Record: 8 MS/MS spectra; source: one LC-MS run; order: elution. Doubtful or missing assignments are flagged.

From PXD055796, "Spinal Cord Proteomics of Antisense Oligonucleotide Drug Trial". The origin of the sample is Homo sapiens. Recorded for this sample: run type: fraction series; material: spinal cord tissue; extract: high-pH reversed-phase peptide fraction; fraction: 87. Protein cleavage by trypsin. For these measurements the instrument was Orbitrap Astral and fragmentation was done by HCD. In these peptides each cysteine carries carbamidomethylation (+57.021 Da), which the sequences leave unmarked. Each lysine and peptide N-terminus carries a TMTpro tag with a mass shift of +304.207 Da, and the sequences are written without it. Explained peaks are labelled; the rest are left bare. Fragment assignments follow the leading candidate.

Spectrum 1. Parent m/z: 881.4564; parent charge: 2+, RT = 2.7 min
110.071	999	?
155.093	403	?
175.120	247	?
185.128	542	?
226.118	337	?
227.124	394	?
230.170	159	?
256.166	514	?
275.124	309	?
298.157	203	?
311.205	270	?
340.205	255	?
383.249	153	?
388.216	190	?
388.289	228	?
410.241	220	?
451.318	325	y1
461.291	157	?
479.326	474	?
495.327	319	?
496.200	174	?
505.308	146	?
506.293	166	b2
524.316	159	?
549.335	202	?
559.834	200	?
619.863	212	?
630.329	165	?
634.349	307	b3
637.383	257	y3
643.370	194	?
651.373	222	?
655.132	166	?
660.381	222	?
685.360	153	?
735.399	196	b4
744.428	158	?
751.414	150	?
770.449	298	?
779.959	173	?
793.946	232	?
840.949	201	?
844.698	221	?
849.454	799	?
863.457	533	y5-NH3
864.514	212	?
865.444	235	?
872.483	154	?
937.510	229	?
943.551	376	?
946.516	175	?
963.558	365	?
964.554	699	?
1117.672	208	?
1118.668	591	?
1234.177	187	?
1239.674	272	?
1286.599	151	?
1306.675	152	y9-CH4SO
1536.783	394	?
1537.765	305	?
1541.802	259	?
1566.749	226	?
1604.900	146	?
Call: SNQTM(ox)GWGEK
Assignment confidence: fairly confident
Not ruled out: none
Cleavages seen: 5 of 9; Protein: Mitogen-activated protein kinase kinase kinase kinase 4 (MAP4K4, O95819); Residues whose order the peaks leave open: S1-N2, M5-W7, G8-E9

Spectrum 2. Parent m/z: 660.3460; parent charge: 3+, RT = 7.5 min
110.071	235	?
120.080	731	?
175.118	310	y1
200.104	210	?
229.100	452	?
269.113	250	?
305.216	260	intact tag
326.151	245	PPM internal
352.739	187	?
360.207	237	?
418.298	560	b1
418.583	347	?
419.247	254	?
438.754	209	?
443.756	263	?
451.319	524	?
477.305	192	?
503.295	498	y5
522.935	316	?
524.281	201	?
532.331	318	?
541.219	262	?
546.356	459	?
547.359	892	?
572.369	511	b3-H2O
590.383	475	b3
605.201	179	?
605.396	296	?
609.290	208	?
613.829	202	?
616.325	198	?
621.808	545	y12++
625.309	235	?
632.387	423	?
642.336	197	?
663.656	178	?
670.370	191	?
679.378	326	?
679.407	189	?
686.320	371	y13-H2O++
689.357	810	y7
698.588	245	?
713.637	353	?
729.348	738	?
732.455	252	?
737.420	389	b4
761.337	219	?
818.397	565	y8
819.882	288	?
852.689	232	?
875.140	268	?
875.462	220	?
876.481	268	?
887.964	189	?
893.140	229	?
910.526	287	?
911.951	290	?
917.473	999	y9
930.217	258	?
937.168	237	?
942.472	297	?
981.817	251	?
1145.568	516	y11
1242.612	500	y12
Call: LATM(ox)PPMVEGEGLASR
Assignment confidence: confident
Not ruled out: none
Cleavages seen: 9 of 15; Protein: Ankyrin-2 (ANK2, Q01484); Residues whose order the peaks leave open: A2-T3, P6-M7, G10-E11, G12-S15

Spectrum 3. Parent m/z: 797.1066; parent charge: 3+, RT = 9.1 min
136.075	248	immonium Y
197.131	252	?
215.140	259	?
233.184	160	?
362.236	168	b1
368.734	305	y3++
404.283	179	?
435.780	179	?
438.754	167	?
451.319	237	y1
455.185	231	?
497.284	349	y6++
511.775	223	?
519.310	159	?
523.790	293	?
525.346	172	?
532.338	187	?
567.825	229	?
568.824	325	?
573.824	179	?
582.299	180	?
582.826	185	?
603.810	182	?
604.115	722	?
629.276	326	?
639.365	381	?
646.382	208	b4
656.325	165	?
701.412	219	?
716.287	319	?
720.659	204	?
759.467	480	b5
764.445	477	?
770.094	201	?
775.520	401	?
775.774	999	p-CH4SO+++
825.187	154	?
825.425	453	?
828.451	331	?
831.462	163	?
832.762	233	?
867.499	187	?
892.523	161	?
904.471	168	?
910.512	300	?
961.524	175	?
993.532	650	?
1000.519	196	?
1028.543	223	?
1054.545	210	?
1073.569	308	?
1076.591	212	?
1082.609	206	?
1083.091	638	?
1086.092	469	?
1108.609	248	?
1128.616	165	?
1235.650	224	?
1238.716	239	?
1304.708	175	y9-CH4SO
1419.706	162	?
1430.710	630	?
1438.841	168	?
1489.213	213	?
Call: GVNAIVYM(ox)IDAADREK
Assignment confidence: fairly confident
Not ruled out: none
Cleavages seen: 6 of 15; Protein: ADP-ribosylation factor-like protein 8B (ARL8B, Q9NVJ2); Residues whose order the peaks leave open: V2-A4, V6-D10, A11-D13, R14-E15

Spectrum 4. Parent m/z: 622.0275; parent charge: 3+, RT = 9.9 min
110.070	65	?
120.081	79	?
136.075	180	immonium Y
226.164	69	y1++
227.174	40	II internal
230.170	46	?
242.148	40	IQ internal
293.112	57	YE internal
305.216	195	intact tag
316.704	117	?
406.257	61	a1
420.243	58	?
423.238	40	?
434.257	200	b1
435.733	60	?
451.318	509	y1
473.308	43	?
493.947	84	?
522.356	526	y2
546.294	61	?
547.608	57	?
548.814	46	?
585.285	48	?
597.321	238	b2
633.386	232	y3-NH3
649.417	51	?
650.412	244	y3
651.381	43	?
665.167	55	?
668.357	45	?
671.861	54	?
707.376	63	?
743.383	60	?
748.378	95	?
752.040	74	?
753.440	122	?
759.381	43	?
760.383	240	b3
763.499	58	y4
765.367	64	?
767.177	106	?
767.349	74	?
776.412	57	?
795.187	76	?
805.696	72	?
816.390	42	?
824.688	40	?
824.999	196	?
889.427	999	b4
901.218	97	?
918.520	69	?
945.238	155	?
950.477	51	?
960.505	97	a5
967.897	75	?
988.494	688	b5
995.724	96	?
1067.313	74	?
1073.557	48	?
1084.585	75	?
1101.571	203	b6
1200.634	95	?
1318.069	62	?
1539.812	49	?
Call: EYYEVIIQAK
Assignment confidence: confident
Not ruled out: none
Cleavages seen: 9 of 9; Protein: Cadherin-20 (CDH20, Q9HBT6); Residues whose order the peaks leave open: none

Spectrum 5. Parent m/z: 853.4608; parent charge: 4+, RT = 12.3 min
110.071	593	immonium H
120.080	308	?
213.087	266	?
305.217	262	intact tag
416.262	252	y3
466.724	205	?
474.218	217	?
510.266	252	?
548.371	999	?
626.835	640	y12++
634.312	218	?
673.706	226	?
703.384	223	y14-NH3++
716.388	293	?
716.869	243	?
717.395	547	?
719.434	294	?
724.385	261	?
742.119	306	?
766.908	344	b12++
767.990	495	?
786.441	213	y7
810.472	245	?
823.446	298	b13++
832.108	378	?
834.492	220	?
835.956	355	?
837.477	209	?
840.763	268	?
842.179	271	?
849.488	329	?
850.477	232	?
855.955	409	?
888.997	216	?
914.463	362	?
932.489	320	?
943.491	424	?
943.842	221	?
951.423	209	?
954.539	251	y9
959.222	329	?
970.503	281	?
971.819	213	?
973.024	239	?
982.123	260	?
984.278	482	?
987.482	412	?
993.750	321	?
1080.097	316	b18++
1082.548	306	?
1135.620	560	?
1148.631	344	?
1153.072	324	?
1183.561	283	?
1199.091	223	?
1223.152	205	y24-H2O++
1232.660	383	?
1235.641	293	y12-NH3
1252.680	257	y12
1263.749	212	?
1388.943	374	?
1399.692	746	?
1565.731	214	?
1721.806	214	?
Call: LVQSTDGYAGHVIIETVAPNSPAAIADLQR
Assignment confidence: tentative
Not ruled out: none

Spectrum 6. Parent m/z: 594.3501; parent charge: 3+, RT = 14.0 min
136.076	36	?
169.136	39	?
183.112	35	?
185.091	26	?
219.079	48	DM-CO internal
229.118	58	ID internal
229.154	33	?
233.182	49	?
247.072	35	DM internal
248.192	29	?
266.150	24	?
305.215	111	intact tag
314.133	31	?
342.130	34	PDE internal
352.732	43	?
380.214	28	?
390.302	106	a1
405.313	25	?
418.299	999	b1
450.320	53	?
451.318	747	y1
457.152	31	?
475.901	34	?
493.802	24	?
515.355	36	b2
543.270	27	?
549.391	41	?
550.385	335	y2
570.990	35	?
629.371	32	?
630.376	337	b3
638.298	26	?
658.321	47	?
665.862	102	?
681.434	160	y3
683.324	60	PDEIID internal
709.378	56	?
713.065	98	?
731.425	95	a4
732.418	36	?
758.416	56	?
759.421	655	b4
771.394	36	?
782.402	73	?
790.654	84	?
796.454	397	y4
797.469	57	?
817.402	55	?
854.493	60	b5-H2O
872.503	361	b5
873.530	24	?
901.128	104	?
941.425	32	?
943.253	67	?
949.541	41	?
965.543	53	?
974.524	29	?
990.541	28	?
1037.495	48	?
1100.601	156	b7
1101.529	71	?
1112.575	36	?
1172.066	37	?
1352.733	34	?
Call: IPDEIIDMVK
Assignment confidence: confident
Not ruled out: none
Cleavages seen: 9 of 9; Protein: U6 snRNA-associated Sm-like protein LSm4 (LSM4, Q9Y4Z0); Residues whose order the peaks leave open: none

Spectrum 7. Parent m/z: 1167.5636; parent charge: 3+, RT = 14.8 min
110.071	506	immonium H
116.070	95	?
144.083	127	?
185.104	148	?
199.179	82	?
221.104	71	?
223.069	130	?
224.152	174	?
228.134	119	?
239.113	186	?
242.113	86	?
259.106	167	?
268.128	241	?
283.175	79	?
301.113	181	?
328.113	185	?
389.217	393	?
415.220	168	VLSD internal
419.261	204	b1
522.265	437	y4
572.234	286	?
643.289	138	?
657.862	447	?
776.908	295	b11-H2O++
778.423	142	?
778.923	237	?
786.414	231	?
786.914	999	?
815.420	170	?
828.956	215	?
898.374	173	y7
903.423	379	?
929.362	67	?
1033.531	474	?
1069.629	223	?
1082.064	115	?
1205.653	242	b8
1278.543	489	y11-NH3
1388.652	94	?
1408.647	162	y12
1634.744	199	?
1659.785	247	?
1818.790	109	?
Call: NCVVLSDIHIDIMDYIQPATCTDAEFR
Assignment confidence: tentative
Not ruled out: none

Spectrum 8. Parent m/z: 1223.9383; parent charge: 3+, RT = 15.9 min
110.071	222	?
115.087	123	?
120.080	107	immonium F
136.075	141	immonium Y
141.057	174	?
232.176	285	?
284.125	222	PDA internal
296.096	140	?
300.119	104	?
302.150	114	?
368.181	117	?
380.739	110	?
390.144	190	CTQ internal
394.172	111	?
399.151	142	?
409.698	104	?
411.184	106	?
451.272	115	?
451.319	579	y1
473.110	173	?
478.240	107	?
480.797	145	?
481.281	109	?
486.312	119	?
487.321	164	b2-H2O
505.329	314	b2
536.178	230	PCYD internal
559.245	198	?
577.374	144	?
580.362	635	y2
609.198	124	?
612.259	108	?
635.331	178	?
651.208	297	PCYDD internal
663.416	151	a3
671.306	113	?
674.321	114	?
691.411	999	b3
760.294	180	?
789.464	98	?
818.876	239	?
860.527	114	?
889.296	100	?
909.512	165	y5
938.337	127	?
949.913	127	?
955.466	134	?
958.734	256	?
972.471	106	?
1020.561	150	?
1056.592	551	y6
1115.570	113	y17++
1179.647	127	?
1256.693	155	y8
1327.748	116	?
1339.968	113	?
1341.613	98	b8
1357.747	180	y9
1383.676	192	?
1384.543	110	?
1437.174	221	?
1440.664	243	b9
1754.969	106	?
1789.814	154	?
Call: TVWPCYDDVSCTQPDALTSLFSEIEK
Assignment confidence: fairly confident
Not ruled out: none
Cleavages seen: 10 of 25; Protein: Myotubularin-related protein 13 (SBF2, Q86WG5); Residues whose order the peaks leave open: T1-V2, P4-D8, S10-L17, S19-L20, S22-I24